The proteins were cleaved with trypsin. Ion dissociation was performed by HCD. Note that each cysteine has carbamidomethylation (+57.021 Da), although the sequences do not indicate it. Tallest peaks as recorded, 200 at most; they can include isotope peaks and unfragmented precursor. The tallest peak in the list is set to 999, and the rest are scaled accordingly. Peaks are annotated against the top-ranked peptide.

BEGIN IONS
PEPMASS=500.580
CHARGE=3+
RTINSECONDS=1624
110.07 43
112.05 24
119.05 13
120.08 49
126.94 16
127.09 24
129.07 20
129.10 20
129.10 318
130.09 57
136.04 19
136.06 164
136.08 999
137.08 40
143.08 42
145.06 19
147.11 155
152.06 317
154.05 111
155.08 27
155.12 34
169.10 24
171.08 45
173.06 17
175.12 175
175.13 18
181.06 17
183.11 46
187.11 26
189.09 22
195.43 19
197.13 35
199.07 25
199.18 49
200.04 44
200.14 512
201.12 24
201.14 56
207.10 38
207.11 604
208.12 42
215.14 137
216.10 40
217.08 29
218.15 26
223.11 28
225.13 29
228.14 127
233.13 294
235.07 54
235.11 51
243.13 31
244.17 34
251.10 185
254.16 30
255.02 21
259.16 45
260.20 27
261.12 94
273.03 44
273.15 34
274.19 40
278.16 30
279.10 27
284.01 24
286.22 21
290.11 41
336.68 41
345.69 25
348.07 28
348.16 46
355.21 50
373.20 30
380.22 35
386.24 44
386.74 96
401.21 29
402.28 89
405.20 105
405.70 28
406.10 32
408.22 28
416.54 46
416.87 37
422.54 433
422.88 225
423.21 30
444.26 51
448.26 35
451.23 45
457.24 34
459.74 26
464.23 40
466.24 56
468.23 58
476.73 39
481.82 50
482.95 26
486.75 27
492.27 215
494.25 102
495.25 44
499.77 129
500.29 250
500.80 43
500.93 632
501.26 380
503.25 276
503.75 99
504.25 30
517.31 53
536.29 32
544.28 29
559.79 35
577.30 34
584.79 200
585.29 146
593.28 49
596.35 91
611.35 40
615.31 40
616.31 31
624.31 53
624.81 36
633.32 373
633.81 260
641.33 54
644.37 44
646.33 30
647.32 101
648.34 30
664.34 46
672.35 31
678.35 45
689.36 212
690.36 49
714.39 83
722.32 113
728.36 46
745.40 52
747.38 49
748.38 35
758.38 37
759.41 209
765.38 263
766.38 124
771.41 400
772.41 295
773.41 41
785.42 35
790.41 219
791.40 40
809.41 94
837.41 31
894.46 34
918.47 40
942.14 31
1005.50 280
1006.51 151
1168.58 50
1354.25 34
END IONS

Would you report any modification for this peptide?
Nope.

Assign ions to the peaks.
175.12 y1 +R, 274.19 y2 +V, 402.28 y3 +K, 517.31 y4 +D, 259.16 y4 2+, 689.36 y6 +GD, 790.41 y7 +T, 918.47 y8 +Q, 459.74 y8 2+, 1005.50 y9 +S, 503.25 y9 2+, 1168.58 y10 +Y, 584.79 y10 2+, 633.32 y11 2+ +P, 422.54 y11 3+, 235.11 b2 +AY, 615.31 y5-NH3, 451.23 y8-NH3 2+, 494.25 y9-H2O 2+, 624.31 y11-H2O 2+, 207.11 a2, 348.16 int PYS, 136.08 imm. Y, 137.08 imm. Y isotope, 208.12 a2 isotope, 422.88 y11 3+ isotope, 423.21 y11 3+ 2nd isotope, 503.75 y9 2+ isotope, 585.29 y10 2+ isotope, 616.31 y5-NH3 isotope, 633.81 y11 2+ isotope, 690.36 y6 isotope

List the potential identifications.
AYPYSQTGDDKVR
ID confidence: 99%